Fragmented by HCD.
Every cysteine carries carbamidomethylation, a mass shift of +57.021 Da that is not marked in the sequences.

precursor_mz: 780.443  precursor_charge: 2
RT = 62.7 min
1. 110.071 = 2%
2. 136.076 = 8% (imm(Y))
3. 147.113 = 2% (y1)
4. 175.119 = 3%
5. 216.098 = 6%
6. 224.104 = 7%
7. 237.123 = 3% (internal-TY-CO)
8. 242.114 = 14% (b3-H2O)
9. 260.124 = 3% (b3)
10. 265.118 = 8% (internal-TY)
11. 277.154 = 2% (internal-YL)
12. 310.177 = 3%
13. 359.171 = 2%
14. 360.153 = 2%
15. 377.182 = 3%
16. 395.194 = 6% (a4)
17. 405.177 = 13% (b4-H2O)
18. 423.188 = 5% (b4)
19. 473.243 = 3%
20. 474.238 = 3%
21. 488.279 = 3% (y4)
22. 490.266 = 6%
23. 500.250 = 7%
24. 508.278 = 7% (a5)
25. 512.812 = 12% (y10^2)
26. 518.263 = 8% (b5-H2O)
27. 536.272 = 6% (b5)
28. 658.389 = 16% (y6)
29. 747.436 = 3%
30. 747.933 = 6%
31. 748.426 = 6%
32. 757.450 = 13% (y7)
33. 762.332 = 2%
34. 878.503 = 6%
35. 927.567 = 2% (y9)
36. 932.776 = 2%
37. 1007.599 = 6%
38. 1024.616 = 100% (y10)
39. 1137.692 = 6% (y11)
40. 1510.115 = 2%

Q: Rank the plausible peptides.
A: GTTYLPGIVGLNNIK (prob. 99%)

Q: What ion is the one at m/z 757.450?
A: It is y7 at m/z 757.450: the last 7 residues (VGLNNIK), charge 1+.

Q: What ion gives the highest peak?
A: The annotation at m/z 1024.616 is y10, which stands for the last 10 residues (PGIVGLNNIK), charge 1+.

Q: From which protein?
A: Ubiquitin carboxyl-terminal hydrolase 39 (USP39, Q53GS9), residues 217 to 231.

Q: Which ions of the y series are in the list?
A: y1, y4, y6, y7, y9, y10 and y11.